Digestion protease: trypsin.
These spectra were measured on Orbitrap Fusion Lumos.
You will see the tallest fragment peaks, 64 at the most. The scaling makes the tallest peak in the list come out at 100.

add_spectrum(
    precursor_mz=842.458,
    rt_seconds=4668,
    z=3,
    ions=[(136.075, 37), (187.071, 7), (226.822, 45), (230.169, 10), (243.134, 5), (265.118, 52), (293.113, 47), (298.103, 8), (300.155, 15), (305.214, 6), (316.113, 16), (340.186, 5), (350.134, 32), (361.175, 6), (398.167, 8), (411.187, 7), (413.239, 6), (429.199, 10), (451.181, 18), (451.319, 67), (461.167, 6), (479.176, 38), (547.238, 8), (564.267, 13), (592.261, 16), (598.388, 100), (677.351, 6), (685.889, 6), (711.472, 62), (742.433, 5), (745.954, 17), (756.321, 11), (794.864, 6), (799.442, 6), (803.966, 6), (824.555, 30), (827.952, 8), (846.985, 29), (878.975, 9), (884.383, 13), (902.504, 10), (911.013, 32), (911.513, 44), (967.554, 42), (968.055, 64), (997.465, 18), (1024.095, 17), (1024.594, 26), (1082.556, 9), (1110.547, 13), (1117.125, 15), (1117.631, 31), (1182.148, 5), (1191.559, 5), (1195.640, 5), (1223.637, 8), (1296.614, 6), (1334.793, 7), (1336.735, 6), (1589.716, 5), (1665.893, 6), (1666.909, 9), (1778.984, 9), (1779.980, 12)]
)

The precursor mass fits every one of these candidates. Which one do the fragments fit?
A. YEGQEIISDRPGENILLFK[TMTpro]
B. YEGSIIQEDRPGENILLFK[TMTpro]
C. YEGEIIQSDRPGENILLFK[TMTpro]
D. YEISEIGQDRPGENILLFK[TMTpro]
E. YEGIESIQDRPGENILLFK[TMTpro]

Chosen: C (YEGEIIQSDRPGENILLFK[TMTpro]). Matched b and y ion counts: 13 for A, 11 for B, 17 for C, 10 for D and 13 for E.

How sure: very high, 99%
Peak identities:
- 451.319: y1 +K[TMTpro]
- 598.388: y2 +F
- 711.472: y3 +L
- 824.555: y4 +L
- 1334.793: y9
- 745.954: y10^2+ +R
- 846.985: y12^2+ +SD
- 911.013: y13^2+ +Q
- 967.554: y14^2+ +I
- 1024.095: y15^2+ +I
- 1117.125: y17^2+ +GE
- 293.113: b2 +YE
- 350.134: b3 +G
- 479.176: b4 +E
- 592.261: b5 +I
- 1191.559: b10
- 794.864: b14^2+
- 902.504: y13-NH3^2+
- 461.167: b4-H2O
- 265.118: a2
- 451.181: a4
- 564.267: a5
- 187.071: int(EG)
- 243.134: int(EI)
- 298.103: int(EGE-H2O)
- 300.155: int(GEI)
- 316.113: int(EGE)
- 398.167: int(PGEN)
- 413.239: int(GEII)
- 429.199: int(EGEI)
- 136.075: immonium Y
- 305.214: cleaved tag
- 911.513: y13^2+ isotope
- 968.055: y14^2+ isotope
- 1024.594: y15^2+ isotope
- 1117.631: y17^2+ isotope